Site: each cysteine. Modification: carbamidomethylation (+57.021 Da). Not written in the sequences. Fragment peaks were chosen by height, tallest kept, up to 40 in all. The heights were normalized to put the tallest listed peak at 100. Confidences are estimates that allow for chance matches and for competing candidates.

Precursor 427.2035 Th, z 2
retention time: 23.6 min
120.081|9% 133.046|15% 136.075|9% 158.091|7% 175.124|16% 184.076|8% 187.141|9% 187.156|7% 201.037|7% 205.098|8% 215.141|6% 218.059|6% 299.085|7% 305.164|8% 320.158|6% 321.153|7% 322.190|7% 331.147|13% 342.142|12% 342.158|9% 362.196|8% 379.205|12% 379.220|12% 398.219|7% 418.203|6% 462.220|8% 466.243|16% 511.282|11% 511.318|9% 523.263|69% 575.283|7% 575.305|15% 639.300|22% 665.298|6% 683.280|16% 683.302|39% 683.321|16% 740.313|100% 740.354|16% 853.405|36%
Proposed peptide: LGCGSGFR
Probability correct: 99%
Mass error: +1.4 ppm
Share of listed intensity explained: 56%
Backbone bonds with an ion: 6 of 7
Neutral mass: 852.392 Da
Order not shown by the fragments: F7-R8
Fragment matches: 740.313 y7, 523.263 y5, 683.302 y6, 853.405 precursor, 466.243 y4, 331.147 b3, 379.205 y3, 120.081 immonium F, 305.164 y2-NH3, 205.098 int(GF), 158.091 y1-NH3, 322.190 y2, 218.059 int(GC), 418.203 precursor-H2O^2+

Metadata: Digestion was done with trypsin. Data were collected on TripleTOF 5600.